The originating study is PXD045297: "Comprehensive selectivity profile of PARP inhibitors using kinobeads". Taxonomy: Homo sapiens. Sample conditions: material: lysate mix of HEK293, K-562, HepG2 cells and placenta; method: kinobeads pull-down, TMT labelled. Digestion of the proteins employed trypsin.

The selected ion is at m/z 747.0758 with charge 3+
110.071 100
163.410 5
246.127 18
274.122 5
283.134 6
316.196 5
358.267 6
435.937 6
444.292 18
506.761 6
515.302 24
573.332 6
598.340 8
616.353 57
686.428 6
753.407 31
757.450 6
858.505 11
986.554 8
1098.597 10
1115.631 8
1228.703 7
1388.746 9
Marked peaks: 444.292 y4; 573.332 y5 +E; 686.428 y6 +L; 757.450 y7 +A; 858.505 y8 +T; 986.554 y9 +Q; 515.302 b3 +[TMT6plex]-GVE; 616.353 b4 +T; 753.407 b5 +H; 506.761 b7++ +VC[Carbamidomethyl]; 598.340 b4-H2O; 358.267 a2; 246.127 int. C[Carbamidomethyl]I-CO; 274.122 int. C[Carbamidomethyl]I; 110.071 Imm-H
First choice: [TMT6plex]-GVETHVC[Carbamidomethyl]IQQTALELVGR, near certain
Mods: a TMT 6/10/11-plex tag on the N-terminus and carbamidomethylation on C7
Monoisotopic mass: 2238.1993 Da
Mass error: +2.8 ppm
Termini: one end was not made by the enzyme
Order not fixed by the main ion series: G1-E3, V6-C7, I8-Q9, L15-R18